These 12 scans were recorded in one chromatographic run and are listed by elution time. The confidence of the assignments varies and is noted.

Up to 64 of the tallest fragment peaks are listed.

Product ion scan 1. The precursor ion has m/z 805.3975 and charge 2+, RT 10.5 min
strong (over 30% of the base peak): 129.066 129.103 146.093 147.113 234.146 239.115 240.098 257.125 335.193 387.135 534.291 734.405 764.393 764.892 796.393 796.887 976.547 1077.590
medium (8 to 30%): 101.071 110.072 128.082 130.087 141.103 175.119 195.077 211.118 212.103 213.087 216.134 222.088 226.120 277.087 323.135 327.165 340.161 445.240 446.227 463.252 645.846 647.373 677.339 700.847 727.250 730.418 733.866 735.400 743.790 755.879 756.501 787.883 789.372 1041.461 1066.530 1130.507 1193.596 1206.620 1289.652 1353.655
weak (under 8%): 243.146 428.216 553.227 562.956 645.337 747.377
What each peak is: 335.193 -> y3, 129.103 -> y1-H2O, 734.405 -> y7, 240.098 -> b2-NH3, 234.146 -> y2, 976.547 -> y9, 147.113 -> y1, 387.135 -> b3-NH3, 796.887 -> precursor-NH3 2+, 239.115 -> b2-H2O, 796.393 -> precursor-H2O 2+, 534.291 -> y5, 1077.590 -> y10, 257.125 -> b2, 463.252 -> y4, 101.071 -> a1, 647.373 -> y6, 446.227 -> y4-NH3, 130.087 -> y1-NH3, 445.240 -> y4-H2O, 277.087 -> internal M[Oxidation]E, 1130.507 -> b10-NH3, 340.161 -> b3-CH4SO, 216.134 -> y2-H2O, 677.339 -> y12 2+, 645.337 -> y12-CH4SO 2+, 243.146 -> internal GK[Carbamidomethyl]
Interpretation: QQM[Oxidation]ETGK[Carbamidomethyl]SLAQTSK
Probability correct: 75%
Also possible: anything else - 25%

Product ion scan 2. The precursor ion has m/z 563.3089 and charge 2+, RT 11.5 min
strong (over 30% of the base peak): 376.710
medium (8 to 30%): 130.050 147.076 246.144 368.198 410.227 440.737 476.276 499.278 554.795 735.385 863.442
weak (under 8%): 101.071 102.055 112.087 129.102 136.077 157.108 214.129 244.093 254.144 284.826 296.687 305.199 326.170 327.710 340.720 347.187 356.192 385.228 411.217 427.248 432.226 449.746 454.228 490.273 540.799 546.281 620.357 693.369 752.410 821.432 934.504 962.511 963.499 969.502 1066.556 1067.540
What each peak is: 376.710 -> b7 2+, 554.795 -> precursor-NH3 2+, 147.076 -> y1, 368.198 -> b7-NH3 2+, 735.385 -> b7-NH3, 440.737 -> b8 2+, 863.442 -> b8-NH3, 410.227 -> b4-NH3, 130.050 -> y1-NH3, 246.144 -> y2, 432.226 -> b8-NH3 2+, 490.273 -> b9 2+, 620.357 -> b6-NH3, 969.502 -> y9, 427.248 -> b4, 962.511 -> b9-NH3, 101.071 -> immonium Q, 752.410 -> b7, 326.170 -> internal PLD, 112.087 -> immonium R-NH3, 454.228 -> internal PLDQ, 214.129 -> b2, 254.144 -> b5-NH3 2+, 244.093 -> internal DQ, 356.192 -> y3-H2O
Interpretation: RGGRPLDQVQ
Probability correct: 99%
PTMs: none
Elemental formula: C46H80N18O15
Share of listed intensity explained: 72%
Protein match: NACHT, LRR and PYD domains-containing protein 3 (Nlrp3, Q8R4B8)
Position in protein: 694-703

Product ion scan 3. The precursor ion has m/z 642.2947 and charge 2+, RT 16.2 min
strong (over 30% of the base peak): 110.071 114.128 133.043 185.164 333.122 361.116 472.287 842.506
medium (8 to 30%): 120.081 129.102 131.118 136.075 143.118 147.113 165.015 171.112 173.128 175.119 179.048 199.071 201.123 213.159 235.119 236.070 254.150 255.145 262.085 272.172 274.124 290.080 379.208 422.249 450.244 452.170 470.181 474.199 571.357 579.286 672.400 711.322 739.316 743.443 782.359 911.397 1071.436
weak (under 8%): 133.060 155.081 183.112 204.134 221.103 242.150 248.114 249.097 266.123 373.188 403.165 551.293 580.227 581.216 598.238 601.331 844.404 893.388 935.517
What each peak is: 185.164 -> a2, 333.122 -> y3, 133.043 -> immonium C(cam), 110.071 -> immonium H, 361.116 -> internal C[Carbamidomethyl]EA, 213.159 -> b2, 782.359 -> y7, 711.322 -> y6, 470.181 -> y4, 452.170 -> y4-H2O, 179.048 -> y1, 379.208 -> internal LQH, 1071.436 -> y9, 911.397 -> y8, 236.070 -> y2, 474.199 -> internal LC[Carbamidomethyl]EA, 450.244 -> internal ALQH, 373.188 -> b3, 581.216 -> y5-NH3, 403.165 -> internal LC[Carbamidomethyl]E, 598.238 -> y5, 893.388 -> y8-H2O
Interpretation: VLC[Carbamidomethyl]EALQHPGC[Carbamidomethyl]
Probability correct: 99%
PTMs: carbamidomethylation on C3 and carbamidomethylation on C11
Elemental formula: C53H86N16O17S2
Share of listed intensity explained: 47%
Protein match: NACHT, LRR and PYD domains-containing protein 3 (Nlrp3, Q8R4B8)
Position in protein: 757-767

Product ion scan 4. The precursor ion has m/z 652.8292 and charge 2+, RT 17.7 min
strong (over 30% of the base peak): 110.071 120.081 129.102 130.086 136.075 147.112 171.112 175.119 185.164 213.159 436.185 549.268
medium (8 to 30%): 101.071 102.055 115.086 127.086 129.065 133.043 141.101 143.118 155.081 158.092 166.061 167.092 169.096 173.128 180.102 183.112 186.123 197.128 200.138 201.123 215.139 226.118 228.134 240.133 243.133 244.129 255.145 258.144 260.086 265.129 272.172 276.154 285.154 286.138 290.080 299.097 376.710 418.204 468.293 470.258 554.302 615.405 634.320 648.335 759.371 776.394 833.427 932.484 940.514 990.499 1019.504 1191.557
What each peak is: 129.102 -> y1-H2O, 147.112 -> y1, 436.185 -> y3, 549.268 -> y4, 171.112 -> b2, 130.086 -> y1-NH3, 776.394 -> y6, 648.335 -> y5, 286.138 -> b3, 258.144 -> a3, 101.071 -> immonium Q, 143.118 -> a2, 932.484 -> y8, 133.043 -> immonium C(cam), 1191.557 -> y11, 759.371 -> y6-NH3, 276.154 -> y2, 102.055 -> immonium E, 244.129 -> internal SGV, 1019.504 -> y9, 260.086 -> internal GDS, 285.154 -> internal GVQ, 226.118 -> internal SGV-H2O
Interpretation: LGDSGVQVLC[Carbamidomethyl]EK
Probability correct: 99%
PTMs: carbamidomethylation on C10
Elemental formula: C54H93N15O20S
Share of listed intensity explained: 41%
Protein match: NACHT, LRR and PYD domains-containing protein 3 (Nlrp3, Q8R4B8)
Position in protein: 864-875

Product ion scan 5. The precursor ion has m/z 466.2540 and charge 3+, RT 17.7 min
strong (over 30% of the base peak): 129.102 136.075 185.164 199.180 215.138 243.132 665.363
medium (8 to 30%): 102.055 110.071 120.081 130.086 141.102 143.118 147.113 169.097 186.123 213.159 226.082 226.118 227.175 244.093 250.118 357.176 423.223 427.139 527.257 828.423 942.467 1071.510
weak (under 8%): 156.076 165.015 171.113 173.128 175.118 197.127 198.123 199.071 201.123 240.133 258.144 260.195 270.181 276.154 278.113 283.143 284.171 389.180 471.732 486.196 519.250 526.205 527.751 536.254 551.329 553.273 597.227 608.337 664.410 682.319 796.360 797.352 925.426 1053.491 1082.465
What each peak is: 185.164 -> a2, 215.138 -> internal LE-CO, 199.180 -> internal LL-CO, 129.102 -> y1-H2O, 136.075 -> immonium Y, 665.363 -> y5, 243.132 -> internal LE, 120.081 -> immonium F, 942.467 -> y7, 213.159 -> b2, 147.113 -> y1, 130.086 -> y1-NH3, 828.423 -> y6, 102.055 -> immonium E, 423.223 -> y3, 1071.510 -> y8, 227.175 -> internal LL, 226.082 -> internal EN-H2O, 250.118 -> internal NY-CO, 244.093 -> internal EN, 357.176 -> internal LEN, 527.257 -> y8-H2O 2+, 258.144 -> y2-H2O, 608.337 -> y4, 1053.491 -> y8-H2O, 276.154 -> y2, 536.254 -> y8 2+, 553.273 -> internal YGK[Carbamidomethyl]F, 278.113 -> internal NY
Interpretation: VLLENYGK[Carbamidomethyl]FEK
Probability correct: 75%
Also possible: anything else - 25%

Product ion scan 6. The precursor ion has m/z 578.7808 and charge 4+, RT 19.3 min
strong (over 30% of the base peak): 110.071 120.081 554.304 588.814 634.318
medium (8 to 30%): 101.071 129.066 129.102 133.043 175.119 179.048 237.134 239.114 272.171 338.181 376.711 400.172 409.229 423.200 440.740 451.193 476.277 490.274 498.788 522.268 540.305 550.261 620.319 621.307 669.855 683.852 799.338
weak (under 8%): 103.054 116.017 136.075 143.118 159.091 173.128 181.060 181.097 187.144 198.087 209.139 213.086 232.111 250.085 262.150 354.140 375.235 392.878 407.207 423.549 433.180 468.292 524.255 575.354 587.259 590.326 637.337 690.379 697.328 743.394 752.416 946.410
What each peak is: 120.081 -> immonium F, 554.304 -> b10 2+, 634.318 -> b11 2+, 110.071 -> immonium H, 440.740 -> b8 2+, 490.274 -> b9 2+, 376.711 -> b7 2+, 133.043 -> immonium C(cam), 799.338 -> y7, 451.193 -> internal PDTH, 550.261 -> internal PDTHV, 179.048 -> y1, 101.071 -> immonium Q, 683.852 -> b12 2+, 239.114 -> internal TH, 338.181 -> internal THV, 400.172 -> y7 2+, 237.134 -> internal HV, 587.259 -> y5, 752.416 -> b7, 250.085 -> y2, 946.410 -> y8, 209.139 -> internal HV-CO, 354.140 -> internal DTH, 213.086 -> internal PD
Interpretation: RGGRPLDQVQC[Carbamidomethyl]VFPDTHVAC[Carbamidomethyl]
Probability correct: 99%
PTMs: carbamidomethylation on C11 and carbamidomethylation on C20
Elemental formula: C97H154N32O30S2
Share of listed intensity explained: 58%
Protein match: NACHT, LRR and PYD domains-containing protein 3 (Nlrp3, Q8R4B8)
Position in protein: 694-713

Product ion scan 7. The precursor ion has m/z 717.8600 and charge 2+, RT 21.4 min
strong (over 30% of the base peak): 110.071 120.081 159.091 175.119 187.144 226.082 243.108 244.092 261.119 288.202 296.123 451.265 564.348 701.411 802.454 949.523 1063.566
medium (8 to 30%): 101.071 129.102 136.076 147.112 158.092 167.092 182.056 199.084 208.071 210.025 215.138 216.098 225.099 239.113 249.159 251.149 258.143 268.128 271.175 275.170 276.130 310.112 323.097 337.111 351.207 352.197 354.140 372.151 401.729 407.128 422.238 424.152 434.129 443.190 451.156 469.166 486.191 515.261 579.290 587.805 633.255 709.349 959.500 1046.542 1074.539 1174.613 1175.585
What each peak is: 175.119 -> y1, 802.454 -> y6, 701.411 -> y5, 451.265 -> y3, 564.348 -> y4, 949.523 -> y7, 1063.566 -> y8, 226.082 -> b2-H2O, 120.081 -> immonium F, 110.071 -> immonium H, 244.092 -> b2, 288.202 -> y2, 243.108 -> internal NQ, 101.071 -> immonium Q, 354.140 -> b3-H2O, 469.166 -> b4-NH3, 251.149 -> internal HL, 372.151 -> b3, 1046.542 -> y8-NH3, 352.197 -> internal THL, 271.175 -> y2-NH3, 351.207 -> y5 2+, 587.805 -> y9-NH3 2+, 486.191 -> b4, 216.098 -> a2, 136.076 -> immonium Y, 239.113 -> internal TH, 158.092 -> y1-NH3, 709.349 -> precursor-NH3 2+, 633.255 -> b5, 515.261 -> internal THLY, 401.729 -> y6 2+
Interpretation: [Formyl]-TNQNFTHLYLR
Probability correct: 90%
PTMs: formylation on the N-terminus
Elemental formula: C64H95N19O19
Share of listed intensity explained: 67%
Protein match: NACHT, LRR and PYD domains-containing protein 3 (Nlrp3, Q8R4B8)
Position in protein: 907-917

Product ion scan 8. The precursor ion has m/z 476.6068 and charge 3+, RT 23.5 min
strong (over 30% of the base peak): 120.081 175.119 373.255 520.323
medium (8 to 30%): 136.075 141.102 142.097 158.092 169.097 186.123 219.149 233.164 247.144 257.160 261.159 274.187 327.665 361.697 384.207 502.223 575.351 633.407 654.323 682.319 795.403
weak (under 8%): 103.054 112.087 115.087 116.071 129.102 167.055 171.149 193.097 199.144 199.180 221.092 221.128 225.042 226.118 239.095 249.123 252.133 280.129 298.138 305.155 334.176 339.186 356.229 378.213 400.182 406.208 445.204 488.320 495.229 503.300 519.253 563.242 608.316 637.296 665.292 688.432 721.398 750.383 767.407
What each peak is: 520.323 -> y4, 120.081 -> immonium F, 175.119 -> y1, 373.255 -> y3, 274.187 -> y2, 257.160 -> y2-NH3, 633.407 -> y5, 219.149 -> internal FV-CO, 682.319 -> b5, 247.144 -> internal FV, 654.323 -> a5, 158.092 -> y1-NH3, 136.075 -> immonium Y, 795.403 -> b6, 233.164 -> internal IF-CO, 502.223 -> b4-NH3, 261.159 -> internal IF, 171.149 -> internal VV-CO, 767.407 -> a6, 519.253 -> b4, 199.144 -> internal VV, 665.292 -> b5-NH3, 503.300 -> y4-NH3, 356.229 -> y3-NH3, 249.123 -> a2, 193.097 -> internal GY-CO, 406.208 -> internal K[Carbamidomethyl]GY, 334.176 -> internal GYL, 221.092 -> internal GY, 445.204 -> b3-NH3, 112.087 -> immonium R-NH3
Interpretation: FEK[Carbamidomethyl]GYLIFVVR
Probability correct: 50%
Also possible: FE[Carbamidomethyl]KGYLIFVVR - 25%; anything else - 25%
These differ only in where the modification sits.

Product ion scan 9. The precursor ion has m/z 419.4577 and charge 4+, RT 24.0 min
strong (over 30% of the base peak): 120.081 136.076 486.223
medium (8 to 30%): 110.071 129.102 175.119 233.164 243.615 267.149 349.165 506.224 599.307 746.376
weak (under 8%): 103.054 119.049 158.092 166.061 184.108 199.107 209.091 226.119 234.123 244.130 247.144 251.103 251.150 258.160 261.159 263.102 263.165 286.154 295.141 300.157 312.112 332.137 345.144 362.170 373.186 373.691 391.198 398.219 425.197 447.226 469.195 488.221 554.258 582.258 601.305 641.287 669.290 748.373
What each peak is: 120.081 -> immonium F, 136.076 -> immonium Y, 486.223 -> y3, 599.307 -> y4, 267.149 -> internal FF-CO, 233.164 -> internal LF-CO, 243.615 -> y3 2+, 349.165 -> y2, 746.376 -> y5, 110.071 -> immonium H, 175.119 -> y1, 506.224 -> b4, 295.141 -> internal FF, 447.226 -> y6 2+, 226.119 -> b2-H2O, 300.157 -> y4 2+, 373.691 -> y5 2+, 391.198 -> b3, 669.290 -> b5, 261.159 -> internal LF, 373.186 -> b3-H2O, 263.102 -> internal FD, 332.137 -> y2-NH3, 469.195 -> y3-NH3, 251.150 -> internal IH, 312.112 -> internal HC[Propionamide], 244.130 -> b2, 398.219 -> internal FIH, 554.258 -> internal KFDY, 425.197 -> internal IHC[Propionamide], 158.092 -> y1-NH3
Interpretation: DKFDYLFFIHC[Propionamide]R
Probability correct: 90%
PTMs: propionamide on C11
Elemental formula: C80H111N19O19S
Share of listed intensity explained: 88%
Protein match: NACHT, LRR and PYD domains-containing protein 3 (Nlrp3, Q8R4B8)
Position in protein: 247-258

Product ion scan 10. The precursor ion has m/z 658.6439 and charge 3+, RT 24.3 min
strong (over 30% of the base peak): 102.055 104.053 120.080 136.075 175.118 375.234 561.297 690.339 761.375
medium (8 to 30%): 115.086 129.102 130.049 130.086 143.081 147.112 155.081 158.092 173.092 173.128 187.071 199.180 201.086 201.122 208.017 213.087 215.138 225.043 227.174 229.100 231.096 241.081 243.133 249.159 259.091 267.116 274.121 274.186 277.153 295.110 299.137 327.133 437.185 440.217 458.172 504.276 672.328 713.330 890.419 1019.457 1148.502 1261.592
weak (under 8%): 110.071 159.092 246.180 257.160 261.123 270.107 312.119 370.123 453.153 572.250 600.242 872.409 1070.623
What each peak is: 561.297 -> y5, 102.055 -> immonium E, 690.339 -> y6, 175.118 -> y1, 761.375 -> y7, 136.075 -> immonium Y, 104.053 -> immonium M, 375.234 -> y3, 241.081 -> internal EE-H2O, 243.133 -> internal LE, 890.419 -> y8, 274.121 -> b3, 115.086 -> a2, 259.091 -> internal EE, 1019.457 -> y9, 201.086 -> internal EA, 299.137 -> internal YY-CO, 215.138 -> internal LE-CO, 327.133 -> internal YY, 173.128 -> internal TV-CO, 1148.502 -> y10, 199.180 -> internal LL-CO, 295.110 -> internal MY, 267.116 -> internal MY-CO, 249.159 -> internal YL-CO, 143.081 -> b2, 277.153 -> internal YL, 274.186 -> y2, 173.092 -> internal EA-CO, 231.096 -> internal ET, 458.172 -> internal MYY, 201.122 -> internal TV, 672.328 -> y6-H2O, 504.276 -> y4, 713.330 -> b6, 227.174 -> internal LL, 213.087 -> internal ET-H2O, 187.071 -> internal EG, 1261.592 -> y11, 158.092 -> y1-NH3, 437.185 -> b4, 440.217 -> internal YYL, 872.409 -> y8-H2O, 572.250 -> a5, 257.160 -> y2-NH3, 600.242 -> b5
Interpretation: AAMYYLLEEEAEGETVR
Probability correct: 99%
PTMs: none
Elemental formula: C86H132N20O31S
Share of listed intensity explained: 83%
Protein match: NACHT, LRR and PYD domains-containing protein 3 (Nlrp3, Q8R4B8)
Position in protein: 526-542

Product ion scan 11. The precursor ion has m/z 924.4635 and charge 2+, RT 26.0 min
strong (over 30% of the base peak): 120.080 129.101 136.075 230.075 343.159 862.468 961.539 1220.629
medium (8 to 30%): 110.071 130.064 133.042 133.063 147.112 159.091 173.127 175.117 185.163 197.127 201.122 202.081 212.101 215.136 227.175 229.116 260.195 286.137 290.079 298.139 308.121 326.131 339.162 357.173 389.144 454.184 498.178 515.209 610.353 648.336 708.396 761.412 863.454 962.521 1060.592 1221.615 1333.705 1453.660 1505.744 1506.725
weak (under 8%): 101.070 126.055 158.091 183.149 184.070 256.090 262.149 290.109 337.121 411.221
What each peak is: 230.075 -> b2, 1220.629 -> y10, 343.159 -> b3, 862.468 -> y7, 961.539 -> y8, 129.101 -> y1-H2O, 202.081 -> a2, 648.336 -> y5, 286.137 -> internal DLG, 761.412 -> y6, 147.112 -> y1, 201.122 -> internal VT, 229.116 -> internal DL, 1060.592 -> y9, 1505.744 -> y13, 515.209 -> b5, 389.144 -> internal DLC[Carbamidomethyl], 260.195 -> y2, 290.079 -> internal C[Carbamidomethyl]E, 197.127 -> internal TL-H2O, 326.131 -> b3-NH3, 1333.705 -> y11, 498.178 -> b5-NH3, 133.042 -> immonium C(cam), 173.127 -> internal VT-CO, 215.136 -> internal TL
Interpretation: NDLGDLC[Carbamidomethyl]VVTLC[Carbamidomethyl]EVLK
Probability correct: 99%
PTMs: carbamidomethylation on C7 and carbamidomethylation on C12
Elemental formula: C78H134N20O27S2
Share of listed intensity explained: 61%
Protein match: NACHT, LRR and PYD domains-containing protein 3 (Nlrp3, Q8R4B8)
Position in protein: 976-991

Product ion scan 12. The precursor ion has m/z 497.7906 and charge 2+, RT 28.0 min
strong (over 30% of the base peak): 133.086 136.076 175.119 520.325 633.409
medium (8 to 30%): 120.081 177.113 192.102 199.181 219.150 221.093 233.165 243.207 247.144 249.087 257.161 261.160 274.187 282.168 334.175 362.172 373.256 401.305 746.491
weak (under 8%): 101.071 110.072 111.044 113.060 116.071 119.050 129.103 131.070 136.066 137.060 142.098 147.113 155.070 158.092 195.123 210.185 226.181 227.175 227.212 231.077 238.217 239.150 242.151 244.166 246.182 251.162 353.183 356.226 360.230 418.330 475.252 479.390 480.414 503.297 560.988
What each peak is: 520.325 -> y4, 136.076 -> immonium Y, 633.409 -> y5, 175.119 -> y1, 362.172 -> b3, 249.087 -> b2, 257.161 -> y2-NH3, 373.256 -> y3, 199.181 -> internal LI-CO, 247.144 -> internal FV, 261.160 -> internal IF, 120.081 -> immonium F, 221.093 -> a2, 334.175 -> a3, 274.187 -> y2, 233.165 -> internal IF-CO, 746.491 -> y6, 219.150 -> internal FV-CO, 503.297 -> y4-NH3, 360.230 -> internal IFV, 158.092 -> y1-NH3, 356.226 -> y3-NH3, 475.252 -> b4, 231.077 -> b2-H2O, 227.175 -> internal LI
Interpretation: [Formyl]-GYLIFVVR
Probability correct: 90%
PTMs: formylation on the N-terminus
Elemental formula: C49H75N11O11
Share of listed intensity explained: 70%
Protein match: NACHT, LRR and PYD domains-containing protein 3 (Nlrp3, Q8R4B8)
Position in protein: 569-576

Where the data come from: The sample was taken from Mus musculus. The proteins were cleaved with trypsin. Acquisition: HCD on Q Exactive HF.